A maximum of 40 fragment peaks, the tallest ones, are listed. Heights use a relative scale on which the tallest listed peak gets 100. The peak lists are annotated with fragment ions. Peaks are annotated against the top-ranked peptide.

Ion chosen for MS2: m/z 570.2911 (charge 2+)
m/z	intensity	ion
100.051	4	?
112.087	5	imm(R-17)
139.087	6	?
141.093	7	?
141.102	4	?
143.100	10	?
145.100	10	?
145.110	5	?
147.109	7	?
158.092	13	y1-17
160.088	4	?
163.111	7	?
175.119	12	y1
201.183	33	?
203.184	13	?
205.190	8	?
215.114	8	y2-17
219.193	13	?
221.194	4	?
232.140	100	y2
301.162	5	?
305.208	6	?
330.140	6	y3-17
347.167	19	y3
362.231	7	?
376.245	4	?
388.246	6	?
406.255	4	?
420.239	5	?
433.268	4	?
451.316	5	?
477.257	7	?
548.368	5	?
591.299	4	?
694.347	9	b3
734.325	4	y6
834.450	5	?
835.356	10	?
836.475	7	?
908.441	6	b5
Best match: [+304.2054]-TC[+57.0215]QVN[+0.9840]GR (almost certain)
Mods: an iTRAQ 8-plex tag on the N-terminus, carbamidomethylation on C2 and deamidation on N5 | Chemical formula: C38[13C]7H78N15[15N]O16S | Theoretical neutral mass: 1138.5708 Da | Share of listed intensity explained: 46% | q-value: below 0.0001 | Protein: Complement factor B (CFB, P00751) | Position in protein: 144-150

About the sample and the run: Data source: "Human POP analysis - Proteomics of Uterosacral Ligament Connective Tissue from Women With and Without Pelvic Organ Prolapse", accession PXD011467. The sample analysed here came from Homo sapiens. Conditions of this sample: material: uterosacral ligament connective tissue. Protease for the digest: trypsin. The instrument was Q Exactive.